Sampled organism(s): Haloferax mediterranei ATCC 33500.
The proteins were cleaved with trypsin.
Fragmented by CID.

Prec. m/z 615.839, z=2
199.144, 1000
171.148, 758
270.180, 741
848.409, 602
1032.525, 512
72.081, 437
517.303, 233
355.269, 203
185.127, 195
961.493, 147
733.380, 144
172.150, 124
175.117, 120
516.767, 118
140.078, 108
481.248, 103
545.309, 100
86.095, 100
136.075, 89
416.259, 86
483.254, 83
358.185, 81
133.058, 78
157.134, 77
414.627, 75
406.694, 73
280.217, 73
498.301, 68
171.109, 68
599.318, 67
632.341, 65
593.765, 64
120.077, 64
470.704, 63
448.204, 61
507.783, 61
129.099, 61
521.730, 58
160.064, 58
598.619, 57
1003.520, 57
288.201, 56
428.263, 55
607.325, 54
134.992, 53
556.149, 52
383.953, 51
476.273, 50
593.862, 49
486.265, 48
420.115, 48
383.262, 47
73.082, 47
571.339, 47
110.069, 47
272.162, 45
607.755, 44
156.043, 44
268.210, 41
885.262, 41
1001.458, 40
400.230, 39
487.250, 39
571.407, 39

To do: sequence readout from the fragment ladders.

The precursor has m/z 615.839 and charge 2+, which gives a neutral mass of 1229.663 Da.

y series, C-terminal residue first, counted from water plus a proton (19.018):
y1 175.117: +156.099 = R
y2 288.201: +113.084 = L/I
y ion 416.259: +128.058 = a gap, perhaps Q, or A + G
y ion 517.303: +101.044 = T
y ion 632.341: +115.038 = D
y ion 733.380: +101.039 = T
y ion 848.409: +115.029 = D
y ion 961.493: +113.084 = L/I
y ion 1032.525: +71.032 = A
The whole peptide (MH+) lies 198.15 above the last y ion, matching a gap consistent with V + V

The b ladder begins at 1.007 (a proton) and is read from the N-terminus:
b2 199.144: +198.137 = a gap consistent with V + V
b3 270.180: +71.036 = A
b4 383.262: +113.082 = L/I

Sequence with mass gaps: <198.137>ALDTDT<128.058>LR. Mass does not tell L from I, so L stands for either.

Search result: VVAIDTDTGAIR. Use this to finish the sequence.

- VV: calculated 198.137, observed 198.137
- GA: calculated 128.059, observed 128.058
The whole peptide comes to 1229.662 Da, against 1229.663 measured.

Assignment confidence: very high
Peaks accounted for:
199.144: b2
171.148: a2
270.180: b3
848.409: y8
1032.525: y10
72.081: imm V
517.303: y5
355.269: a4
185.127: internal AI
961.493: y9
733.380: y7
172.150: a2 iso1
175.117: y1
516.767: y10²⁺
481.248: y9²⁺
86.095: imm L/I
416.259: y4
358.185: y7-H2O²⁺
157.134: internal AI-CO
632.341: y6
288.201: y2
607.325: parent-NH3²⁺
383.262: b4